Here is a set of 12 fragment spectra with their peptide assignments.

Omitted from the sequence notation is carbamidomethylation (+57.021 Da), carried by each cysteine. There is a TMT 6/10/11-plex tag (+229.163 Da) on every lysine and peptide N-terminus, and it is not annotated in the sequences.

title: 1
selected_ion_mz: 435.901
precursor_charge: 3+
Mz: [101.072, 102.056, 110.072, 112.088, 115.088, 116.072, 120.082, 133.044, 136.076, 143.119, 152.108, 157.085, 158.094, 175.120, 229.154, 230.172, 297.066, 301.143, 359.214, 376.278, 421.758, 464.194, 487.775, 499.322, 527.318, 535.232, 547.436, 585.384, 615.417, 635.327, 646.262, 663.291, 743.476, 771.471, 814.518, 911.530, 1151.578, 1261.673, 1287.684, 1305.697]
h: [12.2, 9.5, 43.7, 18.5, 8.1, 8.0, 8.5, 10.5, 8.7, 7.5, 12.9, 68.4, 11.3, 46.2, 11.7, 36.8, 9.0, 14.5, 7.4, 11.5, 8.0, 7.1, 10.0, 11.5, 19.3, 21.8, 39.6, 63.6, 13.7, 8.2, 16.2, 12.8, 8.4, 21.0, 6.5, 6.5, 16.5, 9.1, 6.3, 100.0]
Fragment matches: y1 +R = 175.120; y3 +CE = 464.194; y4 +A = 535.232; y5 +Q = 663.291; b5 = 771.471; b6^2 +A = 421.758; y1-NH3 = 158.094; y5-NH3 = 646.262; b3-NH3 = 527.318; a5 = 743.476; precursor = 1305.697; immonium Q = 101.072; immonium E = 102.056; immonium R-NH3 = 112.088; immonium C(cam) = 133.044; cleaved tag = 230.172
Assignment: RGTVQACER
Certainty: 0.99
Calculated mass: 1304.6822 Da | Explained intensity: 47%

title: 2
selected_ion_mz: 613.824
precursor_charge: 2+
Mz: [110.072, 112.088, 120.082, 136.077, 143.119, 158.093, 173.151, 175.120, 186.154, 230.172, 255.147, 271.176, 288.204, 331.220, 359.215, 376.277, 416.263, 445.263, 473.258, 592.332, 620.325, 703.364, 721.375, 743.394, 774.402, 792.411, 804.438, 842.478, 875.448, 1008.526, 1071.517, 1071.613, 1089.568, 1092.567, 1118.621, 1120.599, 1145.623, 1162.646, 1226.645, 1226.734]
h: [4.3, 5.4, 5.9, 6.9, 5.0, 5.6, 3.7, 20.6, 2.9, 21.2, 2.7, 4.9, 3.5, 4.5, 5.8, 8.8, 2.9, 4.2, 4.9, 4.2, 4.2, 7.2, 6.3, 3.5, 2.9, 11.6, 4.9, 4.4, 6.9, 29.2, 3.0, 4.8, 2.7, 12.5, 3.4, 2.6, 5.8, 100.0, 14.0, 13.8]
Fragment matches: y1 +R = 175.120; y2 +L = 288.204; b1 +E = 359.215; b2 +N = 473.258; b3 +F = 620.325; b4 +T = 721.375; b5 +A = 792.411; y1-NH3 = 158.093; y2-NH3 = 271.176; y7-CH4SO = 804.438; b4-H2O = 703.364; b5-H2O = 774.402; b6-CH4SO = 875.448; a1 = 331.220; a2 = 445.263; a3 = 592.332; precursor = 1226.645; immonium R-NH3 = 112.088; immonium F = 120.082; cleaved tag = 230.172
Assignment: ENFTAM(ox)LR
Certainty: 0.99
Calculated mass: 1225.6328 Da | Explained intensity: 40%

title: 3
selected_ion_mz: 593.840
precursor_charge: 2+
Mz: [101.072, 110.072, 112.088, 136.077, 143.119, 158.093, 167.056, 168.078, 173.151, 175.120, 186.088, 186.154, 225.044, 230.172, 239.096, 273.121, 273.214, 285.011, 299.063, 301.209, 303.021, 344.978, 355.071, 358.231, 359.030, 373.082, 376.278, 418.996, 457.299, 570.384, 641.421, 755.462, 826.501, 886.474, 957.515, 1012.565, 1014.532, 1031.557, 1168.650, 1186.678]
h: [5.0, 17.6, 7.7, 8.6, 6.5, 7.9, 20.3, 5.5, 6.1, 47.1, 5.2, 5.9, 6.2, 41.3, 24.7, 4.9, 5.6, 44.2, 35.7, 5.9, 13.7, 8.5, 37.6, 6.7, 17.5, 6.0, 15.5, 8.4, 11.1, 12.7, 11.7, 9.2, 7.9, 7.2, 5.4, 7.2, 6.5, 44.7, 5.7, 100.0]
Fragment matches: y1 +R = 175.120; y9 = 886.474; b1 +A = 301.209; b2 +G = 358.231; b3 +V = 457.299; b4 +L = 570.384; b5 +A = 641.421; b6 +N = 755.462; b7 +A = 826.501; b9 +AD = 1012.565; y1-NH3 = 158.093; y2-NH3 = 273.121; a1 = 273.214; precursor = 1186.678; immonium R-NH3 = 112.088; cleaved tag = 230.172
Assignment: AGVLANAADR
Certainty: 0.99
Calculated mass: 1185.6669 Da | Explained intensity: 45%

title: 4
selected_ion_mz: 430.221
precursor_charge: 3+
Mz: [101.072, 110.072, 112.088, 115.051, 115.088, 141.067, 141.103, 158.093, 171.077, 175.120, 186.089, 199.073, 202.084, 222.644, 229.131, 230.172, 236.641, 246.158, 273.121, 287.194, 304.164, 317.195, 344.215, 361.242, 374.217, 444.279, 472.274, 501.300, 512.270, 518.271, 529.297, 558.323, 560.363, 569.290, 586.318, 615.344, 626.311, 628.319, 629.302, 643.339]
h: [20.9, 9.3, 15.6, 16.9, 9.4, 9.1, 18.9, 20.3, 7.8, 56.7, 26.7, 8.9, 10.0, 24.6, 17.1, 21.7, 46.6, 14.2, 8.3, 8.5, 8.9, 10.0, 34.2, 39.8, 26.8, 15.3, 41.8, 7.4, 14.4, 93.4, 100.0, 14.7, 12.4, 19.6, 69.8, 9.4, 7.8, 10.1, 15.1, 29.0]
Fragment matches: y1 +R = 175.120; y2 +A = 246.158; y3 +A = 317.195; y4 +G = 374.217; y6 +SG = 518.271; b1 +G = 287.194; b2 +G = 344.215; b3 +Q = 472.274; b4 +G = 529.297; b5 +G = 586.318; b6 +G = 643.339; y1-NH3 = 158.093; y2-NH3 = 229.131; y7-H2O = 628.319; y7-NH3 = 629.302; b4-NH3 = 512.270; b5-NH3 = 569.290; b6-NH3 = 626.311; a3 = 444.279; a4 = 501.300; a5 = 558.323; a6 = 615.344; int(GG) = 115.051; int(GQ) = 186.089; int(SGG) = 202.084; int(GQS) = 273.121; immonium Q = 101.072; immonium R-NH3 = 112.088; cleaved tag = 230.172
Assignment: GGQGGGQSGGAAR
Certainty: 0.90
Calculated mass: 1287.6483 Da | Explained intensity: 79%

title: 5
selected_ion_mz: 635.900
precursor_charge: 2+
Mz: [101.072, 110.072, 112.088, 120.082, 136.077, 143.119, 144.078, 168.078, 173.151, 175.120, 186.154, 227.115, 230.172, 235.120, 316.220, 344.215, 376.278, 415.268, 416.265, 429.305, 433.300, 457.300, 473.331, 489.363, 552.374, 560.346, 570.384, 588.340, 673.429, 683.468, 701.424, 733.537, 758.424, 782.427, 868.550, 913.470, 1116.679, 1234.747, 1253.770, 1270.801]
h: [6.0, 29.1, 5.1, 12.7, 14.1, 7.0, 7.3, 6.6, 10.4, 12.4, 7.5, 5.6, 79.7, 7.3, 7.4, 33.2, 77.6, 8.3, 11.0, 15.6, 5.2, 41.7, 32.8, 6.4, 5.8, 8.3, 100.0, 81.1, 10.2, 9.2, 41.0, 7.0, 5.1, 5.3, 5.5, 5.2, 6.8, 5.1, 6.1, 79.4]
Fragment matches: y1 +K = 376.278; y2 +P = 473.331; y3 +P = 570.384; y4 +I = 683.468; b1 +N = 344.215; b2 +L = 457.300; b3 +M = 588.340; b4 +I = 701.424; y3-H2O = 552.374; a1 = 316.220; a2 = 429.305; a3 = 560.346; a4 = 673.429; precursor = 1270.801; cleaved tag = 230.172
Assignment: NLMIPPK
Certainty: 0.99
Calculated mass: 1269.7885 Da | Explained intensity: 75%

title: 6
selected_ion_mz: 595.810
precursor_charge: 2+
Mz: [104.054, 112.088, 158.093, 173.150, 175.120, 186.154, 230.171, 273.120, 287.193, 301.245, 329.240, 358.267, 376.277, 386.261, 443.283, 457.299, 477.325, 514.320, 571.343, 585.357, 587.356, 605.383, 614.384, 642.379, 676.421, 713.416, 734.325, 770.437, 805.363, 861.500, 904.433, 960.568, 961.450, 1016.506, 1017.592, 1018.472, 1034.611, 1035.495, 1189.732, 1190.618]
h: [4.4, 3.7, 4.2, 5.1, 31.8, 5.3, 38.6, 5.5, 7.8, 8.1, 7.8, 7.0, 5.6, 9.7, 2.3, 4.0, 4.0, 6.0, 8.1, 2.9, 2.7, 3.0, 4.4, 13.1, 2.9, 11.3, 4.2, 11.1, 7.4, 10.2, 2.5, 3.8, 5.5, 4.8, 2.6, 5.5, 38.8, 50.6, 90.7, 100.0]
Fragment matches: y1 +R = 175.120; y8 = 734.325; y9 +A = 805.363; y10 +V = 904.433; b1 +G = 287.193; b2 +V = 386.261; b3 +A = 457.299; b4 +G = 514.320; b5 +G = 571.343; b6 +A = 642.379; b7 +A = 713.416; b8 +G = 770.437; b10 +MD = 1016.506; y1-NH3 = 158.093; y2-NH3 = 273.120; a2 = 358.267; a6 = 614.384; precursor = 1190.618; immonium M = 104.054; immonium R-NH3 = 112.088; cleaved tag = 230.171
Assignment: GVAGGAAGMDR
Certainty: 0.99
Calculated mass: 1189.6076 Da | Explained intensity: 53%

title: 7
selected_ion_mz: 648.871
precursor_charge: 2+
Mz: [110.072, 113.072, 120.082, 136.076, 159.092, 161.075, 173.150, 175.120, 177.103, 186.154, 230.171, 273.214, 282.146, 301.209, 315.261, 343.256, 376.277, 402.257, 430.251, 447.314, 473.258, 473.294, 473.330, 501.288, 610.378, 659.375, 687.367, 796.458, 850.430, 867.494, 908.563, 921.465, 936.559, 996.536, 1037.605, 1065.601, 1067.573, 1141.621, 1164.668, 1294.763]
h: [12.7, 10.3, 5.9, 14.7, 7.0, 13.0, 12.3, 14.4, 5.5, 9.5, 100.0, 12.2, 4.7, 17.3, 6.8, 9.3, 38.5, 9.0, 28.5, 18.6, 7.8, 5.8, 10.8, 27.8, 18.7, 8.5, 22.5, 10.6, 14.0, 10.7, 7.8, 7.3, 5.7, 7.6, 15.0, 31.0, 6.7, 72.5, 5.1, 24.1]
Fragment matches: y1 +K = 376.277; y2 +A = 447.314; y3 +Y = 610.378; y4 +W = 796.458; y5 +A = 867.494; y6 +E = 996.536; b1 +A = 301.209; b2 +E = 430.251; b3 +A = 501.288; b4 +W = 687.367; b5 +Y = 850.430; b6 +A = 921.465; a1 = 273.214; a2 = 402.257; a3 = 473.294; a4 = 659.375; immonium Y = 136.076; immonium W = 159.092; cleaved tag = 230.171
Assignment: AEAWYAK
Certainty: 0.99
Calculated mass: 1295.7280 Da | Explained intensity: 57%

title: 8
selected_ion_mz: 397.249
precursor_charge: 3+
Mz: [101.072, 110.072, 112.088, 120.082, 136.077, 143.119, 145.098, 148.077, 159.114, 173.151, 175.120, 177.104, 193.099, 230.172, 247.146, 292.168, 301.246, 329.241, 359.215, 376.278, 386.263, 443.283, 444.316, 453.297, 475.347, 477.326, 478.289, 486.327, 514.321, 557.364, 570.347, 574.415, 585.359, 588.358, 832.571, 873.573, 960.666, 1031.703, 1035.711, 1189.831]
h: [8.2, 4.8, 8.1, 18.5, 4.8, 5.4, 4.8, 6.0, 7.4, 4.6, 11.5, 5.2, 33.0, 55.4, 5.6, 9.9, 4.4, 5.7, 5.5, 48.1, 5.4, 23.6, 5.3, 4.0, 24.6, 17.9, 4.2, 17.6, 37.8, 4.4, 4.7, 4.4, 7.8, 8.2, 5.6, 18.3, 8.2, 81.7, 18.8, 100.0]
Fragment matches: y1 +K = 376.278; y2 +T = 477.326; b1 +V = 329.241; b2 +G = 386.263; b3 +G = 443.283; b4 +A = 514.321; b5 +A = 585.359; y3-NH3 = 588.358; a1 = 301.246; a4 = 486.327; a5 = 557.364; immonium Q = 101.072; cleaved tag = 230.172
Assignment: VGGAAQTK
Certainty: 0.99
Calculated mass: 1188.7232 Da | Explained intensity: 37%

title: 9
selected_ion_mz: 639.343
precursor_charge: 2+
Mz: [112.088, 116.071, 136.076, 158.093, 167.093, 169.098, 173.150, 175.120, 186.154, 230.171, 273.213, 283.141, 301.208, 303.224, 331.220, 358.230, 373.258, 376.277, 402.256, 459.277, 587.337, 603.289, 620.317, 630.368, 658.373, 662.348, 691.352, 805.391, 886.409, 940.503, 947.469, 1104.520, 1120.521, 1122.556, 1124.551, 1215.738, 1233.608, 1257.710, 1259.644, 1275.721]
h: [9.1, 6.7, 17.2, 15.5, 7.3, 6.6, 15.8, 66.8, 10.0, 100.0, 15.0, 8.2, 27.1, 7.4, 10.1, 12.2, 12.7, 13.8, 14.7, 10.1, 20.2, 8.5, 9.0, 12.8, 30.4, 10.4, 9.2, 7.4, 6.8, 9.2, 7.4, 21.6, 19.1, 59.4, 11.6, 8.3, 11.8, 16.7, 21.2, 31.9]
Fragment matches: y1 +R = 175.120; y5 = 620.317; y6 +A = 691.352; y8 +QQ = 947.469; b1 +T = 331.220; b2 +Q = 459.277; b3 +Q = 587.337; b4 +A = 658.373; b7 +PAN = 940.503; y1-NH3 = 158.093; y5-NH3 = 603.289; a1 = 303.224; int(PAN) = 283.141; immonium R-NH3 = 112.088; immonium Y = 136.076; cleaved tag = 230.171
Assignment: TQQAPANYR
Certainty: 0.99
Calculated mass: 1276.6727 Da | Explained intensity: 47%

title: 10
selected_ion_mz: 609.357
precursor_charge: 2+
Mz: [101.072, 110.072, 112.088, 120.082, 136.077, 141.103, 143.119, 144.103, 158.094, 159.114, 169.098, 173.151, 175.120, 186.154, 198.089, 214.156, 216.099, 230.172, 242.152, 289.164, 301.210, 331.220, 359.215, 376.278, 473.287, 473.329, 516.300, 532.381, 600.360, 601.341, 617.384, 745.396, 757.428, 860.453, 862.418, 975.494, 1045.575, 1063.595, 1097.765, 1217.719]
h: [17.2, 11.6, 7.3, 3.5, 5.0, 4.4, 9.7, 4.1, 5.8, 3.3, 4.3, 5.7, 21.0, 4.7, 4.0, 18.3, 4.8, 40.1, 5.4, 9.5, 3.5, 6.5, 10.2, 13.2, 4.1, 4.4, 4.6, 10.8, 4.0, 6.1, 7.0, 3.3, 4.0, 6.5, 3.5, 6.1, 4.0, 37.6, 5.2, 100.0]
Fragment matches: y1 +K = 376.278; y2 +P = 473.329; y4 +SG = 617.384; b1 +E = 359.215; b3 +IE = 601.341; b5 +SG = 745.396; a1 = 331.220; precursor-H2O^2 = 600.360; precursor = 1217.719; cleaved tag = 230.172
Assignment: EIESGPK
Certainty: 0.90
Calculated mass: 1216.7069 Da | Explained intensity: 45%

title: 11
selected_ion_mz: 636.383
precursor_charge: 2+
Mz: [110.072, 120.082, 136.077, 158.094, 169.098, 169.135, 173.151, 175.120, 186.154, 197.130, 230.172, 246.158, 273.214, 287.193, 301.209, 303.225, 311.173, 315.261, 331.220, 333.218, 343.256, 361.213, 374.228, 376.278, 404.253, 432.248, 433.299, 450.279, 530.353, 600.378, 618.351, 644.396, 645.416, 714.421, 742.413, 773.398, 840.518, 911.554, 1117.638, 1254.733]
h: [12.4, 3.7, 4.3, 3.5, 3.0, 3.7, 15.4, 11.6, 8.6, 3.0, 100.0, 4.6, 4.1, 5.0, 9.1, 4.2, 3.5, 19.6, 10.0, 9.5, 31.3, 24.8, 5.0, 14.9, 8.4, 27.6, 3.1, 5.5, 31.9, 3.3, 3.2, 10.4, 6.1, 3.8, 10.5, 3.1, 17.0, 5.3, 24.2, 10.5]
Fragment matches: y1 +K = 376.278; y2 +G = 433.299; y3 +P = 530.353; y4 +N = 644.396; y6 +PV = 840.518; y7 +A = 911.554; b1 +M = 361.213; b2 +A = 432.248; b5 +PVN = 742.413; a1 = 333.218; a2 = 404.253; a5 = 714.421; int(PVN) = 311.173; cleaved tag = 230.172
Assignment: MAPVNPGK
Certainty: 0.99
Calculated mass: 1270.7473 Da | Explained intensity: 55%

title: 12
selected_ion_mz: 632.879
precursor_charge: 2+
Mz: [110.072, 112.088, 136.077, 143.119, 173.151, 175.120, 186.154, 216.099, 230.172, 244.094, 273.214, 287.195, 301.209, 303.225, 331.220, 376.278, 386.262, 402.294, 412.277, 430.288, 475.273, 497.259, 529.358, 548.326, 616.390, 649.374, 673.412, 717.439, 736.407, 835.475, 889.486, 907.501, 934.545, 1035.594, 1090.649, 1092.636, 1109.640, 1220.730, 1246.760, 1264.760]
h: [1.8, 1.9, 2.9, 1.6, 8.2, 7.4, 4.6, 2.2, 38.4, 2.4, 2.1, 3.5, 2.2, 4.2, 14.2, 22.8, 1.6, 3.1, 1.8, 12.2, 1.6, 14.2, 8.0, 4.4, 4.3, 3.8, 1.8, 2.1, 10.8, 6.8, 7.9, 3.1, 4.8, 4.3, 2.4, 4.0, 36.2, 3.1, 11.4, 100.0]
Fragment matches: y1 +K = 376.278; y3 +GD = 548.326; y4 +T = 649.374; y5 +S = 736.407; y6 +V = 835.475; y7 +V = 934.545; b1 +T = 331.220; b2 +V = 430.288; b3 +V = 529.358; b4 +S = 616.390; b5 +T = 717.439; b7 +GD = 889.486; b2-H2O = 412.277; a1 = 303.225; a2 = 402.294; precursor = 1264.760; cleaved tag = 230.172
Assignment: TVVSTGDK
Certainty: 0.99
Calculated mass: 1263.7440 Da | Explained intensity: 67%

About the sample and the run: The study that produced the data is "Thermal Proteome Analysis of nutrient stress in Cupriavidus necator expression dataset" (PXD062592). The sample originates from Cupriavidus necator H16. Cells lysed in urea or heated over a 30–100 °C gradient then lysed; tryptic digestion, TMT-10plex labelling for thermal profiling; nano-LC C18, 300 min gradient; Q Exactive positive mode, top-12 DDA HCD; MaxQuant search. Protein digestion was performed with trypsin. The measurements were made on Q Exactive. Multiply charged fragments may be listed at their singly charged m/z, since the data were charge-deconvoluted.